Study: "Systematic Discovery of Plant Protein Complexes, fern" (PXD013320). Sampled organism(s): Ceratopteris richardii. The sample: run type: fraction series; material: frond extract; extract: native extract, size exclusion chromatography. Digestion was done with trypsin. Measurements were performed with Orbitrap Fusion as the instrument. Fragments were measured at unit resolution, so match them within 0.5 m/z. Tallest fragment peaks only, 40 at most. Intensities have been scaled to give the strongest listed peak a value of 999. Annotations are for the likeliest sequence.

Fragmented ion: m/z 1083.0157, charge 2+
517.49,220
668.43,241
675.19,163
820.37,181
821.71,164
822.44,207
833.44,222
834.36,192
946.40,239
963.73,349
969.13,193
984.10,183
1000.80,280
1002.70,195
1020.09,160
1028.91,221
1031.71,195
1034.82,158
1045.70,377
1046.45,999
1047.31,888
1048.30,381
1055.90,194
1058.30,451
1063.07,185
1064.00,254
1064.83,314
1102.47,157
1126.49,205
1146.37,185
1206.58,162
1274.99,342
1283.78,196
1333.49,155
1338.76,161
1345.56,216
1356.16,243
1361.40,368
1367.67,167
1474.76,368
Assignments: 517.49 [y5], 675.19 [b6-NH3], 820.37 [b7], 833.44 [y8], 946.40 [y9], 1146.37 [y11], 1345.56 [y13]
Top candidate: ASQNQYQAQVTLSNDSPTGR (confidence 90%)
Modifications: none; Formula: C88H141N29O35; Precursor error: +1.1 ppm; Cleavages seen: 5 of 19